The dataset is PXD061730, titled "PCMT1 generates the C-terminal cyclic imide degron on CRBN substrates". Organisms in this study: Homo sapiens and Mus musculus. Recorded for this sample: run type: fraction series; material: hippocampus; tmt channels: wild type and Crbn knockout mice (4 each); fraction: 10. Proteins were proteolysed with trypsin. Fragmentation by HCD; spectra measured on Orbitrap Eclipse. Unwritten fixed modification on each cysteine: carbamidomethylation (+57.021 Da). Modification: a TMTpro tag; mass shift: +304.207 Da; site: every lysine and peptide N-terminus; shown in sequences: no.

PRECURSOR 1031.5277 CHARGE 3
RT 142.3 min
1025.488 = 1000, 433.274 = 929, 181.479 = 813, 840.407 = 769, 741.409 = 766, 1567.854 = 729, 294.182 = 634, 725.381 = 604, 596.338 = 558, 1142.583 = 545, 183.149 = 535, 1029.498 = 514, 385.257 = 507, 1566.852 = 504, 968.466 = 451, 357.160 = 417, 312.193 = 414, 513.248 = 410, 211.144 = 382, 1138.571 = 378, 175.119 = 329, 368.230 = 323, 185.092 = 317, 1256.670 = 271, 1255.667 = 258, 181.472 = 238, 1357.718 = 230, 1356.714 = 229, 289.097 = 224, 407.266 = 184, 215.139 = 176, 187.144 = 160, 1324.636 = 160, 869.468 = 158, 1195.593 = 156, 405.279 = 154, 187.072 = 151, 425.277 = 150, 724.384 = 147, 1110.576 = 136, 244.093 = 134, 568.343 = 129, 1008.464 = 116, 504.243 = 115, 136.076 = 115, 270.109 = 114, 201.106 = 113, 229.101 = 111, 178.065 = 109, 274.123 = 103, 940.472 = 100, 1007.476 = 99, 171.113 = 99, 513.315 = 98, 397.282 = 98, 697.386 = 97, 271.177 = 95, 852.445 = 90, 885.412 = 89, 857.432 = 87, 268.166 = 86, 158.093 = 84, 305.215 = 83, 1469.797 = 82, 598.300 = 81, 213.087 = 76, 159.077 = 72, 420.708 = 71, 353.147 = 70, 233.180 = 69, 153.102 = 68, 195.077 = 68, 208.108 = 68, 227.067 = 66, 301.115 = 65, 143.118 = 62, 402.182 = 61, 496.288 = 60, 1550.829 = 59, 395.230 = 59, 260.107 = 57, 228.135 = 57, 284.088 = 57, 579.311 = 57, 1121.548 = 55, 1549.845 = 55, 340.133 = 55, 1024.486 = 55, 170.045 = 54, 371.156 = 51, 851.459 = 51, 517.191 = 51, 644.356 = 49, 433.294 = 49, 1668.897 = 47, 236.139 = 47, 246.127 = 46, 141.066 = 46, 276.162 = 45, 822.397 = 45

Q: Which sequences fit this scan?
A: QYEDQGLGETTPLTIICQPMQPLR (99%)

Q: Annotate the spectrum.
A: 136.076: Y immonium | 143.118: internal GL-CO | 158.093: y1-NH3 | 159.077: internal GE-CO | 171.113: internal GL | 175.119: y1 | 183.149: internal PL-CO | 187.072: internal GE | 187.144: internal LT-CO | 201.106: internal PM-CO | 211.144: internal PL | 215.139: internal LT | 228.135: internal GLG | 229.101: internal PM | 244.093: internal DQ | 246.127: internal IC-CO | 260.107: internal MQ | 271.177: y2-NH3 | 274.123: internal IC | 289.097: internal CQ | 294.182: internal TPL-H2O | 301.115: internal DQG | 305.215: tag ion | 312.193: internal TPL | 357.160: internal QPM | 368.230: y3-NH3 | 385.257: y3 | 402.182: internal ICQ | 405.279: a1 | 425.277: internal PLTI | 433.274: b1 | 496.288: y4-NH3 | 513.315: y4 | 517.191: internal CQPM | 568.343: a2 | 579.311: b2-NH3 | 596.338: b2 | 644.356: y5 | 697.386: a3 | 724.384: y6-NH3 | 725.381: b3 | 741.409: y6 | 822.397: b4-H2O | 840.407: b4 | 852.445: y7-NH3 | 869.468: y7 | 940.472: a5 | 968.466: b5 | 1007.476: b6-H2O | 1008.464: b6-NH3 | 1025.488: b6 | 1029.498: y8 | 1110.576: a7 | 1121.548: b7-NH3 | 1138.571: b7 | 1142.583: y9 | 1195.593: b8 | 1255.667: y10 | 1256.670: y10 iso1 | 1324.636: b9 | 1356.714: y11 | 1357.718: y11 iso1 | 1469.797: y12 | 1566.852: y13 | 1567.854: y13 iso1

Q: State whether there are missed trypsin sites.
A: Zero missed sites.

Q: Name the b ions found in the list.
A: b1, b2, b3, b4, b5, b6, b7, b8 and b9.

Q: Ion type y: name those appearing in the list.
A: y1, y3, y4, y5, y6, y7, y8, y9, y10, y11, y12 and y13.